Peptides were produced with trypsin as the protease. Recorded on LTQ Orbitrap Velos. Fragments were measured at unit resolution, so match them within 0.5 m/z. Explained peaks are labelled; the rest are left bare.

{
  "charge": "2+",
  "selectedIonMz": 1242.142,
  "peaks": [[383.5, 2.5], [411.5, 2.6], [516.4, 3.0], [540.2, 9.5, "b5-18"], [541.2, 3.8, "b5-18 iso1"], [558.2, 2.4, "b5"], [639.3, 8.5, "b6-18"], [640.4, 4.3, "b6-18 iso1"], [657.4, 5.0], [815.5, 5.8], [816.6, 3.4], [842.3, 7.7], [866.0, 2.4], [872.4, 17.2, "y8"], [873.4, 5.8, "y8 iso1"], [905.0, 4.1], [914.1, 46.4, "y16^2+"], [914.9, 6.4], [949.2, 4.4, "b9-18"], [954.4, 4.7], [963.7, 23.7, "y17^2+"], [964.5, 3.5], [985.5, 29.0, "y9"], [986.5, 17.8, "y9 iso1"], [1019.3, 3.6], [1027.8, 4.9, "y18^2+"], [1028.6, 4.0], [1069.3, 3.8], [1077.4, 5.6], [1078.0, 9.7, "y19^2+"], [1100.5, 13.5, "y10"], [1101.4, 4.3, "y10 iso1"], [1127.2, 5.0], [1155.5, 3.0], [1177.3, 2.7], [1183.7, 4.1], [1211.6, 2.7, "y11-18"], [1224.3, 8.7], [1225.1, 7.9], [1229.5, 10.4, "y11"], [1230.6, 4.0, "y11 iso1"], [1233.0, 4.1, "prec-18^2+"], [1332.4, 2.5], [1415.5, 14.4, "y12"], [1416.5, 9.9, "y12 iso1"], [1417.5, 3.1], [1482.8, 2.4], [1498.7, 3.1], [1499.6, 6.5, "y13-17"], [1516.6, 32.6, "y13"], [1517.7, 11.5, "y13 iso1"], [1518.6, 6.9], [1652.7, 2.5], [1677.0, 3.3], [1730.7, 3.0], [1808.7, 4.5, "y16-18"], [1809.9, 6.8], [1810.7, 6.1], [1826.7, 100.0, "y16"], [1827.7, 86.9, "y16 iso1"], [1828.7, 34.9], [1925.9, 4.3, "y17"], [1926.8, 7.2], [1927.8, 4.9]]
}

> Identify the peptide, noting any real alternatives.
#1 ETVVEVPNVTWEDIGGLENVKR | 99%

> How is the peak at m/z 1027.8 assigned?
Assignment for m/z 1027.8: y18^2+, i.e. the last 18 residues (EVPNVTWEDIGGLENVKR), charge 2+.

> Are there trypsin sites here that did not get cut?
1, C-terminal to K21.